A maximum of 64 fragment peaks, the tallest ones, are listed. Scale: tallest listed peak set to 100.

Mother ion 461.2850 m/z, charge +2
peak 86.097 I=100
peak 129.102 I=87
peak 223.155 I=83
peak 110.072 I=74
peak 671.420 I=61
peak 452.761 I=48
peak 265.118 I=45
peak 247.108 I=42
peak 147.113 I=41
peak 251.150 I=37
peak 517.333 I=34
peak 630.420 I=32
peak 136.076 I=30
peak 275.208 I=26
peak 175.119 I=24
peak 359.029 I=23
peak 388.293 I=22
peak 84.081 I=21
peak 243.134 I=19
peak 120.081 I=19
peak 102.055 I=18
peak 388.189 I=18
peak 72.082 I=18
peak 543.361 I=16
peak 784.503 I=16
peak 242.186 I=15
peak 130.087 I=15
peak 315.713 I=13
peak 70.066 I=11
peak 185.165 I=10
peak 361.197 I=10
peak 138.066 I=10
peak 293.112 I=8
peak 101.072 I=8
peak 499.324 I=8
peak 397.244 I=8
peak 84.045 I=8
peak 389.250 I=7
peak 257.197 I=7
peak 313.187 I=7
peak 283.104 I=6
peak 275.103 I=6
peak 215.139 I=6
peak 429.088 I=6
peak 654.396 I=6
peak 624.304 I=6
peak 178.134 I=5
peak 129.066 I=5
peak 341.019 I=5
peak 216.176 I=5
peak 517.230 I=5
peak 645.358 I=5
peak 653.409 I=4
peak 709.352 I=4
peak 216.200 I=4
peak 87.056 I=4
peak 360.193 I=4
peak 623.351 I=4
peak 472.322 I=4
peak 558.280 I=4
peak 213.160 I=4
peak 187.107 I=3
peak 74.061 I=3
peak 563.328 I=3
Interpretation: HIQAIIAR
Certainty: secure, 99%
PTMs: none
Molecular formula: C41H72N14O10
Calculated monoisotopic mass: 920.5556 Da
Intensity explained: 38%
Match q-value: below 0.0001
Organism: Ectocarpus siliculosus
Precursor neutral mass: 920.555 Da
Residues whose order the peaks leave open: I6-A7
Interpreted peaks: 84.045 -> immonium Q-NH3 | 86.097 -> immonium L/I | 101.072 -> immonium Q | 110.072 -> immonium H | 175.119 -> y1 | 223.155 -> a2 | 251.150 -> b2 | 313.187 -> internal IQA | 361.197 -> b3-H2O | 472.322 -> y4 | 543.361 -> y5 | 563.328 -> b5 | 654.396 -> y6-NH3 | 671.420 -> y6 | 784.503 -> y7

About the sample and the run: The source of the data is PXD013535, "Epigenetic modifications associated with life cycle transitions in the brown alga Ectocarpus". Organism of origin: Ectocarpus siliculosus. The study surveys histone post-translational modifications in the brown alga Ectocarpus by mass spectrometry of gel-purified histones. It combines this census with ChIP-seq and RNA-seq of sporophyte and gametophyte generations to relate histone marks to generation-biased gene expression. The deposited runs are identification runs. Proteolytic enzyme: trypsin. Peptides were fragmented with HCD and the spectra were recorded on Q Exactive HF-X.